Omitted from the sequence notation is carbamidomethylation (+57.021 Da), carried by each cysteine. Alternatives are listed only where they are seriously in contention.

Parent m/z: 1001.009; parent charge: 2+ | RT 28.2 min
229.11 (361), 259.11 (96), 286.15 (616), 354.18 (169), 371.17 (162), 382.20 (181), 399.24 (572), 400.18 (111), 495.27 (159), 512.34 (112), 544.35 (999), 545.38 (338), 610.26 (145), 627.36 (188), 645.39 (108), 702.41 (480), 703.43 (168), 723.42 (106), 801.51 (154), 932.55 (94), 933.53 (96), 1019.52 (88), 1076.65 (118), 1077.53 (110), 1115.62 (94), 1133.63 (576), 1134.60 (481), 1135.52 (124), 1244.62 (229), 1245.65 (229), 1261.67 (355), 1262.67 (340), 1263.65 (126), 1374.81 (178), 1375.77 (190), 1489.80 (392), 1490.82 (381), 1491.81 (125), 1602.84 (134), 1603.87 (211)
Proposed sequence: NNGLIDIQGGSMVGTPGTAAK
Chance of being right: 0.99
Mods: none | Cleavages seen: 14 of 20 | Taxon: Nitrosopumilus maritimus | Neutral mass: 2000.003 Da | Stretches of unproven order: P16-K21
Labelled peaks:
* 544.35 = y6
* 645.39 = y7
* 702.41 = y8
* 801.51 = y9
* 932.55 = y10
* 1019.52 = y11
* 1076.65 = y12
* 1133.63 = y13
* 1261.67 = y14
* 1374.81 = y15
* 1489.80 = y16
* 1602.84 = y17
* 229.11 = b2
* 286.15 = b3
* 399.24 = b4
* 512.34 = b5
* 627.36 = b6
* 1115.62 = y13-H2O
* 1244.62 = y14-NH3
* 382.20 = b4-NH3
* 495.27 = b5-NH3
* 610.26 = b6-NH3
* 723.42 = b7-NH3
* 371.17 = a4
* 400.18 = b4 13C
* 545.38 = y6 13C
* 703.43 = y8 13C
* 1134.60 = y13 13C
* 1262.67 = y14 13C
* 1375.77 = y15 13C
* 1490.82 = y16 13C

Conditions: Sampled organism(s): Nitrosopumilus maritimus SCM1. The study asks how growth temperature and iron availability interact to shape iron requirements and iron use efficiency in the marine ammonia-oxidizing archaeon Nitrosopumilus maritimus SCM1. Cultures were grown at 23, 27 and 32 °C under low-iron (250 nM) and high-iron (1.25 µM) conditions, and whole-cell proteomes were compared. The proteins were cleaved with trypsin. Spectrometer: Orbitrap Fusion. Expect fragment mass errors of up to 0.5 m/z.